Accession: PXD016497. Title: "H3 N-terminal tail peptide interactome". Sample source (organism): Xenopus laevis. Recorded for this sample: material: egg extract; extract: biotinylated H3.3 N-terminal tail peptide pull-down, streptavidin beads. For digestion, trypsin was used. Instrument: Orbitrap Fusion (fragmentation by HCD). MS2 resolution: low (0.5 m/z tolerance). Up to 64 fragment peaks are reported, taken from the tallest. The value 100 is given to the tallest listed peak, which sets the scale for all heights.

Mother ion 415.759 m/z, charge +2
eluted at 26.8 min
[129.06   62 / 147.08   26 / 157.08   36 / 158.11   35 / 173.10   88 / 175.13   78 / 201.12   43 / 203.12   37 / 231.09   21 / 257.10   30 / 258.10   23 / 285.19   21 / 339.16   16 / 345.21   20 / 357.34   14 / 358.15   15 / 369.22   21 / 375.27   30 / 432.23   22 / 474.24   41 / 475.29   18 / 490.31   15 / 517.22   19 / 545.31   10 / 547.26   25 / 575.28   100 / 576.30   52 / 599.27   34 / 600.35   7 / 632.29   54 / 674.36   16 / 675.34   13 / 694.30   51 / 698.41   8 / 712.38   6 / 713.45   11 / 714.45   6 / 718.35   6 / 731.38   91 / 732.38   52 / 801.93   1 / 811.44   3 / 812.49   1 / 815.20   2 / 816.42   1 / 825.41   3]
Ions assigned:
y1+ +R: 175.13
y3+ +LS: 375.27
y4+ +V: 474.24
y5+ +T: 575.28
y6+ +V: 674.36
y7+ +G: 731.38
b2+ +VG: 157.08
y3-NH3+: 358.15
y7-H2O+: 713.45
b4-H2O+: 339.16
a2+: 129.06
y7-H2O++ or b4+: 357.34
y7+ isotope: 732.38
Top candidate: VGVTVLSR - 0.65; alternatively VGVTVISR - 0.30
The sequence fits with Ile and with Leu.
Measured neutral mass: 829.503 Da